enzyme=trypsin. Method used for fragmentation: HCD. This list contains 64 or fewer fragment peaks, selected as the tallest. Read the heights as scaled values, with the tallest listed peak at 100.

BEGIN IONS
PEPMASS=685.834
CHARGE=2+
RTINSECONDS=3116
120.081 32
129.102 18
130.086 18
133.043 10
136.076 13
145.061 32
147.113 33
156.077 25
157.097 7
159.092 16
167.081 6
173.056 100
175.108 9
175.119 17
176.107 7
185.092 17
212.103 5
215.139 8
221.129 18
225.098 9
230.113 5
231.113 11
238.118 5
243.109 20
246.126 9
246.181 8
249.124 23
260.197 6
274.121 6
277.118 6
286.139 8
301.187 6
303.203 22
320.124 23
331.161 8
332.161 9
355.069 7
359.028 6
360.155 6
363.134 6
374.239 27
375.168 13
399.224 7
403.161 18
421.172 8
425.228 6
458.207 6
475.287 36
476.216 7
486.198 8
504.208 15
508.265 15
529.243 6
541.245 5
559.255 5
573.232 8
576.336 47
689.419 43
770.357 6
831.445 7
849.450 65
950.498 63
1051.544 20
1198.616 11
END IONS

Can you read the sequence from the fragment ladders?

The precursor's neutral mass is 1369.653 Da, given m/z 685.834 and charge 2+.

y series, read from the C-terminus, beginning at water plus a proton (19.018):
y1 147.113: +128.095 = K
y2 246.181: +99.068 = V
y3 303.203: +57.022 = G
y4 374.239: +71.036 = A
y5 475.287: +101.048 = T
y6 576.336: +101.049 = T
y7 689.419: +113.083 = L/I
y8 849.450: +160.031 = C(+57.02)
y9 950.498: +101.048 = T
y10 1051.544: +101.046 = T
y11 1198.616: +147.072 = F
End of the y ladder to MH+: 172.04 = a mass that would fit D + G

b series, N-terminal end first, starting from the mass of a proton (1.007):
b ion 173.056: +172.049 = a mass that would fit D + G
b ion 320.124: +147.068 = F
b ion 421.172: +101.048 = T

Partial sequence: <gap 172.049>FTTC[+57.0215]LTTAGVK. L stands for leucine or isoleucine, which have the same mass.

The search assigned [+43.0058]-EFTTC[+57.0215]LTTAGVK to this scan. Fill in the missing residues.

172.049: [+43.0058]-E, 172.048 by calculation
Whole peptide: calculated 1369.655 Da, measured 1369.653.

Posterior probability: 99%
Ions assigned: 120.081: immonium F | 129.102: y1-H2O | 130.086: y1-NH3 | 133.043: immonium C(cam) | 145.061: a1 | 147.113: y1 | 157.097: int(GV) | 173.056: b1 | 212.103: int(TAG-H2O) | 215.139: int(LT) | 221.129: int(FT-CO) | 230.113: int(TAG) | 231.113: int(FT-H2O) | 246.126: int(C[+57.0215]L-CO) | 246.181: y2 | 249.124: int(FT) | 274.121: int(C[+57.0215]L) | 303.203: y3 | 320.124: b2 | 331.161: int(TTAG) | 363.134: int(TTC[+57.0215]) | 374.239: y4 | 375.168: int(TC[+57.0215]L) | 403.161: b3-H2O | 421.172: b3 | 425.228: y8++ | 475.287: y5 | 476.216: int(TTC[+57.0215]L) | 504.208: b4-H2O | 576.336: y6 | 689.419: y7 | 831.445: y8-H2O | 849.450: y8 | 950.498: y9 | 1051.544: y10 | 1198.616: y11